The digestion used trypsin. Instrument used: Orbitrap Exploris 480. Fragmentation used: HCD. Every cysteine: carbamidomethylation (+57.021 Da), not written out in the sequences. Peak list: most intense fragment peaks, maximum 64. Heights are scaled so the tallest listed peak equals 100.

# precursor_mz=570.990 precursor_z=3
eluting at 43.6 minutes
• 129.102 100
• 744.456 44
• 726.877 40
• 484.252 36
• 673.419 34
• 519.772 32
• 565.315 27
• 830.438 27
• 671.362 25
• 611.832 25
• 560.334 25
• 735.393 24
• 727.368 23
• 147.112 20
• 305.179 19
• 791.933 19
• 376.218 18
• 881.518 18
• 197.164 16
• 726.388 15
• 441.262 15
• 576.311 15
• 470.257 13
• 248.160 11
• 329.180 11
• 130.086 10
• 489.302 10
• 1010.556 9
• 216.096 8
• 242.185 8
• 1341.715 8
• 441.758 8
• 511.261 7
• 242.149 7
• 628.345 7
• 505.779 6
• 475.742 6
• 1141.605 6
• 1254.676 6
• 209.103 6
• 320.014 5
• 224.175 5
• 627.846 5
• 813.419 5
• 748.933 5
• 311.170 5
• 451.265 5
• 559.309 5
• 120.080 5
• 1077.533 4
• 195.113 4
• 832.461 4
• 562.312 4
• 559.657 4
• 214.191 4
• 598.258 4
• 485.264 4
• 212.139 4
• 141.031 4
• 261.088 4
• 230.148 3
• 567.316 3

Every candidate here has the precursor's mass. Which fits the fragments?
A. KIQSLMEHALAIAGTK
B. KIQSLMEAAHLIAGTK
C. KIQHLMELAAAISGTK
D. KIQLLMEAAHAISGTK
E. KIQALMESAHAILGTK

A

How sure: 99%
Ions assigned:
y1-18	129.102
y1-17	130.086
y1	147.112
internal HA	209.103
a2	214.191
internal QS	216.096
b2-18	224.175
y2-18	230.148
internal IQ	242.149
b2	242.185
y2	248.160
internal ME	261.088
y3	305.179
internal IQS-18	311.170
internal IQS	329.180
y4	376.218
y9^2	441.262
b8-17^2	475.742
b8^2	484.252
y5	489.302
y10^2	505.779
b9-17^2	511.261
b9^2	519.772
y6	560.334
precursor-17^3	565.315
b10-18^2	567.316
b10^2	576.311
b11^2	611.832
y12^2	627.846
y12^2 isotope	628.345
y13^2	671.362
y7	673.419
y14-18^2	726.388
y14-17^2	726.877
y14^2	735.393
y8	744.456
y15^2	791.933
b7-17	813.419
b7	830.438
y9	881.518
y10	1010.556
y11	1141.605
y12	1254.676
y13	1341.715